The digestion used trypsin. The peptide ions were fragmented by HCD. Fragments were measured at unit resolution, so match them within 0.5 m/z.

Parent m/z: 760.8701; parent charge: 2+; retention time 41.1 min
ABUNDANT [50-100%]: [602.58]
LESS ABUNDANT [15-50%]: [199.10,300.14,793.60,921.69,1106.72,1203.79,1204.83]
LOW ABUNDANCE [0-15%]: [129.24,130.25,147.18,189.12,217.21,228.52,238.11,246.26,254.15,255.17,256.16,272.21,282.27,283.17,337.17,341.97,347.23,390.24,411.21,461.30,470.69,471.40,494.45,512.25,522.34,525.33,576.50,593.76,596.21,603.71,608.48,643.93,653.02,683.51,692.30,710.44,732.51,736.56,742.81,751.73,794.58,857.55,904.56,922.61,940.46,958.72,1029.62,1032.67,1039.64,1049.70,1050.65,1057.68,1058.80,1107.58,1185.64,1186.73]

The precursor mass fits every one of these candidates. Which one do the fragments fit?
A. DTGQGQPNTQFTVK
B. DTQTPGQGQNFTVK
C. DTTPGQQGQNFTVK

The answer is C. b and y ions that find a matching peak: 6 for A, 11 for B and 16 for C.

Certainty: 99%
Marked peaks: 147.18 is y1; 246.26 is y2; 347.23 is y3; 494.45 is y4; 608.48 is y5; 736.56 is y6; 793.60 is y7; 921.69 is y8; 1049.70 is y9; 1106.72 is y10; 1203.79 is y11; 602.58 is y11++; 653.02 is y12++; 217.21 is b2; 129.24 is y1-H2O; 130.25 is y1-NH3; 904.56 is y8-NH3; 1032.67 is y9-NH3; 1186.73 is y11-NH3; 199.10 is b2-H2O; 300.14 is b3-H2O; 710.44 is b7-H2O; 794.58 is y7 isotope; 922.61 is y8 isotope; 1050.65 is y9 isotope; 1107.58 is y10 isotope; 1204.83 is y11 isotope